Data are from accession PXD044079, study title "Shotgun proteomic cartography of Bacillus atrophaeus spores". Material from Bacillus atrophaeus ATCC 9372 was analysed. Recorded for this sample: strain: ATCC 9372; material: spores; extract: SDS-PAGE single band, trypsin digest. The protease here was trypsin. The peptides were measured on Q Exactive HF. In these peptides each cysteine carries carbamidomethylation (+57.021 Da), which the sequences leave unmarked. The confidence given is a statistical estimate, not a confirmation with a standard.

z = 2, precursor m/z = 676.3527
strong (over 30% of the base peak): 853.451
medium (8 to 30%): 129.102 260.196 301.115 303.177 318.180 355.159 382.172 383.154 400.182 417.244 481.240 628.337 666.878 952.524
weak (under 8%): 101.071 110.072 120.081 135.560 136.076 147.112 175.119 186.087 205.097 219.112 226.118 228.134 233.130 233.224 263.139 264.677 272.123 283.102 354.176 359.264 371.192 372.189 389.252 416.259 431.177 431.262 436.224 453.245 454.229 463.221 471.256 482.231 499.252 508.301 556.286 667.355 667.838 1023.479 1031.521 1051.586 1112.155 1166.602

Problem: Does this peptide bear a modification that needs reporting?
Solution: Modifications to report: none.

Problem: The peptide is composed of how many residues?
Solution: Residues: 12.

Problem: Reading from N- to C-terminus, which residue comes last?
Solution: The residue is arginine (R).

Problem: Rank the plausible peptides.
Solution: QGDVVPQPLDQR
How sure: very strong, 99%

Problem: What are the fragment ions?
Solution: y1 at 175.119; y2 at 303.177; y5 at 628.337; y7 at 853.451; y8 at 952.524; y9 at 1051.586; b2 at 186.087; b3 at 301.115; b4 at 400.182; b5 at 499.252; b3-H2O at 283.102; b4-H2O at 382.172; b4-NH3 at 383.154; b5-H2O at 481.240; b10-H2O at 1031.521; a1 at 101.071; a4 at 372.189; a5 at 471.256; prec-NH3 2+ at 667.838; int(PQ) at 226.118; int(GDV) at 272.123; int(GDVV) at 371.192; int(QPLD) at 454.229

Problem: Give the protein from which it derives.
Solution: NAD-dependent malic enzyme (Conversion of malate into pyruvate) (BATR1942_10060, A0ABN3ZAC8), residues 410 to 421.

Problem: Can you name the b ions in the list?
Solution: b2, b3, b4 and b5.